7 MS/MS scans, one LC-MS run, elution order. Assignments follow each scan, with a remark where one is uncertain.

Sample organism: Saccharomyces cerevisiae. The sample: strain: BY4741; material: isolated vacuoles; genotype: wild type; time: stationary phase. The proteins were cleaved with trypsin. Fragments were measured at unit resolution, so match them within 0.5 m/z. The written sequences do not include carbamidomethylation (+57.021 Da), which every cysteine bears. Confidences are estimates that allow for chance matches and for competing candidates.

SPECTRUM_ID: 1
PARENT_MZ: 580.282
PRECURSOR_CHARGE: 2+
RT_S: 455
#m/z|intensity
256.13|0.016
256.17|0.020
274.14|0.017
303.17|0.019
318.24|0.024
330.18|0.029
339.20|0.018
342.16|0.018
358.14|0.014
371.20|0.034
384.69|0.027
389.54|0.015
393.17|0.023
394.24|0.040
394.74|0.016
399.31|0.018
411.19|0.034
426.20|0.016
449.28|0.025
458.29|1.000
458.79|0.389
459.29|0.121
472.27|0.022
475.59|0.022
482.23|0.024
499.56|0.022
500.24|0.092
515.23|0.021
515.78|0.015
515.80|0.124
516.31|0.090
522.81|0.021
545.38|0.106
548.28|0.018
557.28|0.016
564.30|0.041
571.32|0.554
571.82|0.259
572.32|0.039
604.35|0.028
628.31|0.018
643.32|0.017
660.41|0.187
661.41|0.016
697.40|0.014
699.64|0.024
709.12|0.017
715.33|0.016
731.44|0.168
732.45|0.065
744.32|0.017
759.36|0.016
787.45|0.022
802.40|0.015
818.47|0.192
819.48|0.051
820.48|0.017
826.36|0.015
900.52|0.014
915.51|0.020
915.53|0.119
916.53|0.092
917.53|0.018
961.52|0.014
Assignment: EDPSADELRK
ID confidence: 99%
Explained peaks:
- b4-H2O, 411.19
- y8-H2O++, 449.28
- y8++, 458.29
- a5, 472.27
- b5-H2O, 482.23
- b5, 500.24
- y9++, 515.80
- y4, 545.38
- precursor-H2O++, 571.32
- y5, 660.41
- y5 13C, 661.41
- y6, 731.44
- y6 13C, 732.45
- y7, 818.47
- y7 13C, 819.48
- y8, 915.53

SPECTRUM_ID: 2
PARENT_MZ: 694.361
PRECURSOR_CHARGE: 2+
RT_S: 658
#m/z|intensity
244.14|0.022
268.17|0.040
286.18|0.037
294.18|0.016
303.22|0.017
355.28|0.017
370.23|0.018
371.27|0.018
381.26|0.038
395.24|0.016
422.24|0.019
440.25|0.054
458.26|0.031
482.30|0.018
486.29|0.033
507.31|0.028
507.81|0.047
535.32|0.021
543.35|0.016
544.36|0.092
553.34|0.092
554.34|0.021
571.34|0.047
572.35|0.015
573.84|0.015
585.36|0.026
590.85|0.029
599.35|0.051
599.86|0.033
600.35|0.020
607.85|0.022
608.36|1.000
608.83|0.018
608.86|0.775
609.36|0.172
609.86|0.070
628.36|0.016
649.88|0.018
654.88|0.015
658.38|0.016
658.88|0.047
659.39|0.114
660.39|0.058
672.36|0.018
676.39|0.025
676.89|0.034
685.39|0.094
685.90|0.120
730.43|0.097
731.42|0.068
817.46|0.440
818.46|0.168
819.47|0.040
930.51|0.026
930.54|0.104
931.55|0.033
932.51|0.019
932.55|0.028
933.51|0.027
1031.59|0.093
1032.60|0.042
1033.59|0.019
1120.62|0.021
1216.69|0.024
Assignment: ATPSTISADQIQR
ID confidence: 99%
Explained peaks:
- y2-NH3, 286.18
- y2, 303.22
- b5-H2O, 440.25
- b5, 458.26
- y9-H2O++, 507.31
- y4, 544.36
- b6-H2O, 553.34
- b6, 571.34
- b6 13C, 572.35
- y11-H2O++, 599.35
- y11++, 608.36
- b7, 658.38
- y12++, 658.88
- y5, 659.39
- y5 13C, 660.39
- precursor-H2O++, 685.39
- y6, 730.43
- y7, 817.46
- y7 13C, 818.46
- y8, 930.54
- y8 13C, 931.55
- y9, 1031.59
- y9 13C, 1032.60

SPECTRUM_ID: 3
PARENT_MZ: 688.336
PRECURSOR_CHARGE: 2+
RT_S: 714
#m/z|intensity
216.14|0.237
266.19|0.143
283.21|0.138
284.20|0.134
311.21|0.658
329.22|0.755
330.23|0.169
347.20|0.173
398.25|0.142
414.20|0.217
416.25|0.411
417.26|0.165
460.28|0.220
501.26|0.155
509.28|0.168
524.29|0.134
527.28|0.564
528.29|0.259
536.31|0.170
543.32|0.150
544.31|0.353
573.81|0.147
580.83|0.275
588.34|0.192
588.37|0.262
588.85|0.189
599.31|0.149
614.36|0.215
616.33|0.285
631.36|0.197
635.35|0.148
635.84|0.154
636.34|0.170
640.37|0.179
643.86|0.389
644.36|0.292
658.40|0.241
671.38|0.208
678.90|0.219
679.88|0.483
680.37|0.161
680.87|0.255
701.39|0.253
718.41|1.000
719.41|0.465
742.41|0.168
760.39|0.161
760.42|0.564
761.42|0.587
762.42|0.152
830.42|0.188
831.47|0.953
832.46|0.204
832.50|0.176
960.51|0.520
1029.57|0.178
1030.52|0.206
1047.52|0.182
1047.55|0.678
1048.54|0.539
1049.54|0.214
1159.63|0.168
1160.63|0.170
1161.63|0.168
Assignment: NTISEAGDKLEQA
ID confidence: 99%
Explained peaks:
- b2, 216.14
- b3-H2O, 311.21
- b3, 329.22
- y3, 347.20
- b4-H2O, 398.25
- b4, 416.25
- y4, 460.28
- y10++, 524.29
- b5-H2O, 527.28
- y11++, 580.83
- y5, 588.37
- b6-NH3, 599.31
- b6, 616.33
- y12++, 631.36
- b12++, 643.86
- y7-H2O, 742.41
- y7, 760.42
- y8, 831.47
- y8 13C, 832.46
- y9, 960.51
- b10, 1029.57
- y10-NH3, 1030.52
- y10, 1047.55
- y10 13C, 1048.54
- y11, 1160.63

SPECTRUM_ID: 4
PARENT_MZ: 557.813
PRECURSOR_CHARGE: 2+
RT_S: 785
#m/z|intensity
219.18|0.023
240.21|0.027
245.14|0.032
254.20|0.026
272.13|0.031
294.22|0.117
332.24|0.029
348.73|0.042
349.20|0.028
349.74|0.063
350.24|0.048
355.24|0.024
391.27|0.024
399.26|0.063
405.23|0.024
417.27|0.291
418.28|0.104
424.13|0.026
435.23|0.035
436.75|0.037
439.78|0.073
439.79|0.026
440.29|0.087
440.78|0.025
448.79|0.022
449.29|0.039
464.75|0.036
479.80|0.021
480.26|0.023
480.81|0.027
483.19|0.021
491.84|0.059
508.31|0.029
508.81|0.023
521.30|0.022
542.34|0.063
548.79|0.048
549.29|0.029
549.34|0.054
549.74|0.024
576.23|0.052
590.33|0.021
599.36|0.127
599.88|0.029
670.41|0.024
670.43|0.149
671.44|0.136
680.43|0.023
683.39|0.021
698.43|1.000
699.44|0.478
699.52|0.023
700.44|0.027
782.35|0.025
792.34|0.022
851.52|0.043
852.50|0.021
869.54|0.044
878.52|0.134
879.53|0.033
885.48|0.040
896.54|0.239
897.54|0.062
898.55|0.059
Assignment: RTGQVGVPTIS
ID confidence: 60%
Explained peaks:
- y2, 219.18
- b2-H2O, 240.21
- y4-H2O, 399.26
- y4, 417.27
- y4 13C, 418.28
- b5, 542.34
- b6, 599.36
- a7, 670.43
- b7-H2O, 680.43
- b7, 698.43
- b7 13C, 699.44
- b9-H2O, 878.52
- b9, 896.54
- b9 13C, 897.54

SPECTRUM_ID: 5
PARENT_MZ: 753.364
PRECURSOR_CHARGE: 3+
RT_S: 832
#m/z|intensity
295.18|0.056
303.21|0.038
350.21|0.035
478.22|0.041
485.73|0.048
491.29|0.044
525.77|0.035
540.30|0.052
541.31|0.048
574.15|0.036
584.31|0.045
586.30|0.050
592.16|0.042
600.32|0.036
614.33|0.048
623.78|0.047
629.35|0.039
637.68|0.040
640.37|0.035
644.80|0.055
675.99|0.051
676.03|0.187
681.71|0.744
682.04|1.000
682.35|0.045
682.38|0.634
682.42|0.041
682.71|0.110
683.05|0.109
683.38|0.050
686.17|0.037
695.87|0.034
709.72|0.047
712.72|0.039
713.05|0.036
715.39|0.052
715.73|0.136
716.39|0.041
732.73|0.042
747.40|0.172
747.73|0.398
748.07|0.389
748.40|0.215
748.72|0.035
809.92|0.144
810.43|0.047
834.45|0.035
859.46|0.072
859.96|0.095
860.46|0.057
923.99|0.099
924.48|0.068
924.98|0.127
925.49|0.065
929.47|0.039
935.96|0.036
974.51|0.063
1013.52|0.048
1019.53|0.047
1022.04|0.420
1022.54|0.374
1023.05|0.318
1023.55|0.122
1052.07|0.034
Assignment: NTPVEVDIYAHANSTNVNGSR
ID confidence: 90%
Explained peaks:
- b3-H2O, 295.18
- y12++, 614.33
- b6, 640.37
- y19-H2O+++ or y19-NH3+++, 676.03
- y19+++, 682.04
- y13++, 695.87
- y20+++, 715.73
- y7, 747.40
- y15++, 809.92
- y8, 834.45
- y16++, 859.46
- y17++, 923.99
- y10, 1019.53
- y19++, 1022.04

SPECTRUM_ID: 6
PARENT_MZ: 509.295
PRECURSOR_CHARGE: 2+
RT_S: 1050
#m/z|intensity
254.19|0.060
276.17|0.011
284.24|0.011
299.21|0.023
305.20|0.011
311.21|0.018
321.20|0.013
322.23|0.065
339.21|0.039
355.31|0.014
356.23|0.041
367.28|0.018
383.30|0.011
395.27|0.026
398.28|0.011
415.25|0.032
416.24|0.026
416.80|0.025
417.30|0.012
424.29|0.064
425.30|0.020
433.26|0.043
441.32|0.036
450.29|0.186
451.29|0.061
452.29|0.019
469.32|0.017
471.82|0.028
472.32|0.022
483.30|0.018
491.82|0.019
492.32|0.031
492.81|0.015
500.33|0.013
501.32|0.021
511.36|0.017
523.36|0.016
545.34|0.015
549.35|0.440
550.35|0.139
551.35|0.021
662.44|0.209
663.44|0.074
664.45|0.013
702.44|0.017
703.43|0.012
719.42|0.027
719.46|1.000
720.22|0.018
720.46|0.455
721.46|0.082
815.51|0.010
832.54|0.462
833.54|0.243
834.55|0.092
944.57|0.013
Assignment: GQLGLVQFR
ID confidence: 99%
Explained peaks:
- b3, 299.21
- y2, 322.23
- b4-NH3, 339.21
- b4, 356.23
- y7++, 416.80
- y3-NH3, 433.26
- a5, 441.32
- y3, 450.29
- y4, 549.35
- y5, 662.44
- y5 13C, 663.44
- y6, 719.46
- y7, 832.54
- y7 13C, 833.54

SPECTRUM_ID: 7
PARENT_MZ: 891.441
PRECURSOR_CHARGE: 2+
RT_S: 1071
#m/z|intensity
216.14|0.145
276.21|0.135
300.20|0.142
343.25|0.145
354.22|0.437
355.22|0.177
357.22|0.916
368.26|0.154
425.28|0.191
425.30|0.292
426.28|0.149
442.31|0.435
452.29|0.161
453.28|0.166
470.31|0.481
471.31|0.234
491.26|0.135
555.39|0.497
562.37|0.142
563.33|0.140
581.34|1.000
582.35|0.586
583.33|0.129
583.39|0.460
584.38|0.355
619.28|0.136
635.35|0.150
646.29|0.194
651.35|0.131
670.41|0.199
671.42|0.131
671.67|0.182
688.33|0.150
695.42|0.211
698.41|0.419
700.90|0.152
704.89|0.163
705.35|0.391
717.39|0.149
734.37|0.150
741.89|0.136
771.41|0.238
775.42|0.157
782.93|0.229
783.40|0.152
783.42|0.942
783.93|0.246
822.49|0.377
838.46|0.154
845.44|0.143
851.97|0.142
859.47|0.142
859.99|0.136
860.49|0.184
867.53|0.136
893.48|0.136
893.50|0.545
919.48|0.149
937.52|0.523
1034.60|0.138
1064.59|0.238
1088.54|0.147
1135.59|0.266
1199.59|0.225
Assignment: LGADLIDM[+15.9949]DQIQVHPT
ID confidence: 99%
Explained peaks:
- y3, 354.22
- b4, 357.22
- a5, 442.31
- b5-H2O, 452.29
- y4, 453.28
- b5, 470.31
- a6, 555.39
- y5, 581.34
- a7, 670.41
- b7, 698.41
- b14++, 783.42
- y7, 822.49
- b8, 845.44
- y8-H2O, 919.48
- y8, 937.52
- b10, 1088.54
- y10, 1199.59